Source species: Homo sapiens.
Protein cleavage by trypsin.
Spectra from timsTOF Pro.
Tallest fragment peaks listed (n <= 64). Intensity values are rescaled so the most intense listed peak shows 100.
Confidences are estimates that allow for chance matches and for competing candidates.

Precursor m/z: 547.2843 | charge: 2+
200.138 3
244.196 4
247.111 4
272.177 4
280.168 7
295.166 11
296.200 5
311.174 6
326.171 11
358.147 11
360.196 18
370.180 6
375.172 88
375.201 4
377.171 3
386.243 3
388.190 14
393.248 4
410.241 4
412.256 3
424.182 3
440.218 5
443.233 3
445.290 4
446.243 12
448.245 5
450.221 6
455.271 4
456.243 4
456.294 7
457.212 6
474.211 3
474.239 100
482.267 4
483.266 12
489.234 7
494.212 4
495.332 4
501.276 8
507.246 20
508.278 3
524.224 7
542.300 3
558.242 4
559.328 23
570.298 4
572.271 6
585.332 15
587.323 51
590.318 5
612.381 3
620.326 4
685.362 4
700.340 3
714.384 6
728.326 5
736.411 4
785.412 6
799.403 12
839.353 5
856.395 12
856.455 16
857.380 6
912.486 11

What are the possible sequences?
1) NIM(+15.99)VIPDLY	confident

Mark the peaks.
474.239 [b4], 375.172 [b3], 587.323 [b5], 559.328 [a5], 507.246 [y4], 360.196 [int IM(+15.99)V], 799.403 [b7], 446.243 [a4], 358.147 [b3-NH3], 912.486 [b8], 326.171 [int IPD], 295.166 [y2], 489.234 [y4-H2O], 311.174 [b3-CH4SO], 457.212 [b4-NH3], 620.326 [y5], 410.241 [b4-CH4SO], 247.111 [int M(+15.99)V], 570.298 [b5-NH3], 200.138 [a2]

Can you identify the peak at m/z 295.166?
The peak at m/z 295.166 is assigned to y2, which represents the last 2 residues (LY), charge 1+.

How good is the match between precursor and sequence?
The deviation from the calculated m/z of 547.2835 is +1.4 ppm.

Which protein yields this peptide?
Glutamate dehydrogenase 1, mitochondrial (GLUD1, P00367), residues 421 to 429.